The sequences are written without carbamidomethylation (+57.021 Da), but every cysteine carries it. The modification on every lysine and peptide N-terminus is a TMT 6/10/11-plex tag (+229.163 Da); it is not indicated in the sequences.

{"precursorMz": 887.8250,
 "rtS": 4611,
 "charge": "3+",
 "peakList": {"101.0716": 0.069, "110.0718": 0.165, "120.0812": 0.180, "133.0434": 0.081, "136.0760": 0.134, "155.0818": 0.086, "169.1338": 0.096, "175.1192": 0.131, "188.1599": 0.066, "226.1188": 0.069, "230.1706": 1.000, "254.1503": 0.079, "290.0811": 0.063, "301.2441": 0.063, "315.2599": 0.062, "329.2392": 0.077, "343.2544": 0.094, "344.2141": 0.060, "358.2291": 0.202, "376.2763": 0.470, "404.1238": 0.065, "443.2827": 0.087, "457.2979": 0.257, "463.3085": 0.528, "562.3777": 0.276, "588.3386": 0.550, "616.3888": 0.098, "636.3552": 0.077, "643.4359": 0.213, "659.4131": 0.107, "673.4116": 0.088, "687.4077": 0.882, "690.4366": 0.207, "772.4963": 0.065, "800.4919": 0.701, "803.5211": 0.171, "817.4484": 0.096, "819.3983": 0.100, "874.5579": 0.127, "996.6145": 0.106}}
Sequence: QVMVIPVGPACENYALQVSK - very high, 99%
Modifications: only the fixed ones | Elemental formula: C113[13C]8H199N27[15N]2O33S2 | Precursor error: +3.6 ppm | Share of listed intensity explained: 79% | Cleavages seen: 12 of 19 | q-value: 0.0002 | Protein: Threonine--tRNA ligase 2, cytoplasmic (Tars3, Q8BLY2) | Species: Mus musculus | Measured neutral mass: 2660.453 Da
Fragment annotation: 101.0716: Q immonium, 133.0434: C(cam) immonium, 136.0760: Y immonium, 155.0818: int GP, 226.1188: int GPA, 230.1706: whole tag, 254.1503: int PVG, 290.0811: int CE, 358.2291: b1+, 376.2763: y1+, 404.1238: int CEN, 457.2979: b2+, 463.3085: y2+, 562.3777: y3+, 588.3386: b3+, 659.4131: a4+, 673.4116: y4-NH3+, 687.4077: b4+, 690.4366: y4+, 772.4963: a5+, 800.4919: b5+, 803.5211: y5+, 874.5579: y6+, 996.6145: b7+

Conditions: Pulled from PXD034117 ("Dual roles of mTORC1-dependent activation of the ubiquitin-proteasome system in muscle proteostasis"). The sample comes from Mus musculus. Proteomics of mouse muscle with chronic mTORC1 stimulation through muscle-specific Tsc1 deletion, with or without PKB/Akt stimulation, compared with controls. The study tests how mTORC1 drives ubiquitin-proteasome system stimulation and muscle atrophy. Conditions of this sample: material: skeletal muscle. The digestion used trypsin. Acquisition was done on Q Exactive HF.